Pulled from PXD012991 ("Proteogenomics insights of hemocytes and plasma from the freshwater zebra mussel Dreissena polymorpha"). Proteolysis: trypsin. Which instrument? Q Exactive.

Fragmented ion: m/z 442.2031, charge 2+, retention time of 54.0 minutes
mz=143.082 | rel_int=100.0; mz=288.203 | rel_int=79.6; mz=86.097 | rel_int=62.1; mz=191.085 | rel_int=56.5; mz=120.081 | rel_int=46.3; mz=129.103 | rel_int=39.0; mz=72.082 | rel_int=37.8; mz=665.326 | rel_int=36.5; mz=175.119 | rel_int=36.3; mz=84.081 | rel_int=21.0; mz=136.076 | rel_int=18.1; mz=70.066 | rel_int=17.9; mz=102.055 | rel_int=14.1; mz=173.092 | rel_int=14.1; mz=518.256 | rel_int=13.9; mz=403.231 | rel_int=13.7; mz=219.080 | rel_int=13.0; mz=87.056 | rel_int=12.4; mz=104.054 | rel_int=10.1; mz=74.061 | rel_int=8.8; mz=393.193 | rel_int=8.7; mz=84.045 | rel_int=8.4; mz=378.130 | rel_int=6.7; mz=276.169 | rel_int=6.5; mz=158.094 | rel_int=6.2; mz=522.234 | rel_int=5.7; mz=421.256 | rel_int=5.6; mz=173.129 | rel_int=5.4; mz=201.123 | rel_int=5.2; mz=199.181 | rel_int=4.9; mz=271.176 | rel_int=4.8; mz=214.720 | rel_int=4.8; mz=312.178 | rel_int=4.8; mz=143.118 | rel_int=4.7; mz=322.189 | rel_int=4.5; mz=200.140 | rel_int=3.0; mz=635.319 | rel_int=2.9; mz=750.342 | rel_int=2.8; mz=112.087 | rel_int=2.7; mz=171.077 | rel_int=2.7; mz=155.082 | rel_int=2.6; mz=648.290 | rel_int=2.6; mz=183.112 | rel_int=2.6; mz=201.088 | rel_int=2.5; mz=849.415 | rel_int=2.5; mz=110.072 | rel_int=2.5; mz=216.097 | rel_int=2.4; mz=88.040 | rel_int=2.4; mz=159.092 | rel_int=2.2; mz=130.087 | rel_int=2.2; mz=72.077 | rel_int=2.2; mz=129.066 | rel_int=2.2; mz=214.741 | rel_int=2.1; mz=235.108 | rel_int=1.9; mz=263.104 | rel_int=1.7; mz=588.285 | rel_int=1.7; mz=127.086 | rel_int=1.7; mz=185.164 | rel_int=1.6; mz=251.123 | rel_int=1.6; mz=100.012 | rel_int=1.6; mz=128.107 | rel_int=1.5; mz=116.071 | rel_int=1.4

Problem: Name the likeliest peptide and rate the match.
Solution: SMFDDIR
ID confidence: almost certain

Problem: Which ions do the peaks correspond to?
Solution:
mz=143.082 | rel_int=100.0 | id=unassigned; mz=288.203 | rel_int=79.6 | id=y2; mz=86.097 | rel_int=62.1 | id=imm L/I; mz=191.085 | rel_int=56.5 | id=a2; mz=120.081 | rel_int=46.3 | id=imm F; mz=129.103 | rel_int=39.0 | id=unassigned; mz=72.082 | rel_int=37.8 | id=unassigned; mz=665.326 | rel_int=36.5 | id=y5; mz=175.119 | rel_int=36.3 | id=y1; mz=84.081 | rel_int=21.0 | id=unassigned; mz=136.076 | rel_int=18.1 | id=unassigned; mz=70.066 | rel_int=17.9 | id=unassigned; mz=102.055 | rel_int=14.1 | id=unassigned; mz=173.092 | rel_int=14.1 | id=unassigned; mz=518.256 | rel_int=13.9 | id=y4; mz=403.231 | rel_int=13.7 | id=y3; mz=219.080 | rel_int=13.0 | id=b2; mz=87.056 | rel_int=12.4 | id=unassigned; mz=104.054 | rel_int=10.1 | id=imm M; mz=74.061 | rel_int=8.8 | id=unassigned; mz=393.193 | rel_int=8.7 | id=unassigned; mz=84.045 | rel_int=8.4 | id=unassigned; mz=378.130 | rel_int=6.7 | id=internal FDD; mz=276.169 | rel_int=6.5 | id=unassigned; mz=158.094 | rel_int=6.2 | id=y1-NH3; mz=522.234 | rel_int=5.7 | id=unassigned; mz=421.256 | rel_int=5.6 | id=unassigned; mz=173.129 | rel_int=5.4 | id=unassigned; mz=201.123 | rel_int=5.2 | id=unassigned; mz=199.181 | rel_int=4.9 | id=unassigned; mz=271.176 | rel_int=4.8 | id=y2-NH3; mz=214.720 | rel_int=4.8 | id=unassigned; mz=312.178 | rel_int=4.8 | id=unassigned; mz=143.118 | rel_int=4.7 | id=unassigned; mz=322.189 | rel_int=4.5 | id=unassigned; mz=200.140 | rel_int=3.0 | id=unassigned; mz=635.319 | rel_int=2.9 | id=unassigned; mz=750.342 | rel_int=2.8 | id=unassigned; mz=112.087 | rel_int=2.7 | id=imm R-NH3; mz=171.077 | rel_int=2.7 | id=unassigned; mz=155.082 | rel_int=2.6 | id=unassigned; mz=648.290 | rel_int=2.6 | id=unassigned; mz=183.112 | rel_int=2.6 | id=unassigned; mz=201.088 | rel_int=2.5 | id=unassigned; mz=849.415 | rel_int=2.5 | id=unassigned; mz=110.072 | rel_int=2.5 | id=unassigned; mz=216.097 | rel_int=2.4 | id=unassigned; mz=88.040 | rel_int=2.4 | id=imm D; mz=159.092 | rel_int=2.2 | id=unassigned; mz=130.087 | rel_int=2.2 | id=unassigned; mz=72.077 | rel_int=2.2 | id=unassigned; mz=129.066 | rel_int=2.2 | id=unassigned; mz=214.741 | rel_int=2.1 | id=unassigned; mz=235.108 | rel_int=1.9 | id=internal FD-CO; mz=263.104 | rel_int=1.7 | id=internal FD; mz=588.285 | rel_int=1.7 | id=unassigned; mz=127.086 | rel_int=1.7 | id=unassigned; mz=185.164 | rel_int=1.6 | id=unassigned; mz=251.123 | rel_int=1.6 | id=unassigned; mz=100.012 | rel_int=1.6 | id=unassigned; mz=128.107 | rel_int=1.5 | id=unassigned; mz=116.071 | rel_int=1.4 | id=unassigned